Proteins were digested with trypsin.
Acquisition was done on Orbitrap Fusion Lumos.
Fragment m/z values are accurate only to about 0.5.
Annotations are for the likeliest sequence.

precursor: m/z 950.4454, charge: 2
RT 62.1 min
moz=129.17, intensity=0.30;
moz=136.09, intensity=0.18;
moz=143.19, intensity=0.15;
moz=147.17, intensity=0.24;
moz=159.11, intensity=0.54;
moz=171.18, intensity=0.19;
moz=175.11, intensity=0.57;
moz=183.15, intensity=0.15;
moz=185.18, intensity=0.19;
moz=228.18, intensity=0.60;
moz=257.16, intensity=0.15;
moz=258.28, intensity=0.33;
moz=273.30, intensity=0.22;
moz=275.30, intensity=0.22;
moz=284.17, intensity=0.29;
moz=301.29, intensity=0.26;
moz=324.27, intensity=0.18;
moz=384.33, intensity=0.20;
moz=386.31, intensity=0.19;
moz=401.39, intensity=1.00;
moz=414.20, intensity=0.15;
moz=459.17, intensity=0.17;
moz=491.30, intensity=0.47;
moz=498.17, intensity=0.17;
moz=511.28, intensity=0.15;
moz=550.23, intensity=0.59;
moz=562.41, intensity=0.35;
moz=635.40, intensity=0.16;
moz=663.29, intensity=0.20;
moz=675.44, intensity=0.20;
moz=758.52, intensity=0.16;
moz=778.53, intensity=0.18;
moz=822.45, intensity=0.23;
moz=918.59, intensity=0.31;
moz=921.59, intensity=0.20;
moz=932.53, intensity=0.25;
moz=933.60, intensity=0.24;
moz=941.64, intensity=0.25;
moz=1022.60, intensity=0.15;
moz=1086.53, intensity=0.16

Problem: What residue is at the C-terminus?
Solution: Lysine, symbol K.

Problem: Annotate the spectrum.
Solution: 147.17 [y1 +K], 275.30 [y2 +Q], 491.30 [y4 +SE], 562.41 [y5 +A], 675.44 [y6 +I], 822.45 [y7 +M[+15.9949]], 1086.53 [y9 +TY], 228.18 [b2 +LN], 414.20 [b3 +W], 129.17 [y1-H2O], 257.16 [y2-H2O], 511.28 [b4-NH3], 386.31 [a3], 941.64 [precursor-H2O^2+], 136.09 [imm. Y], 159.11 [imm. W]

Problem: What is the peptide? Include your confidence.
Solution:
1) LNWNTNATYM[+15.9949]IASEQK (confident, 99%)

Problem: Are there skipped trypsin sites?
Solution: It has none.

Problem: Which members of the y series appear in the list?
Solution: y1, y2, y4, y5, y6, y7 and y9.

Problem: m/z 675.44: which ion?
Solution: The m/z 675.44 peak is y6, meaning the last 6 residues (IASEQK), charge 1+.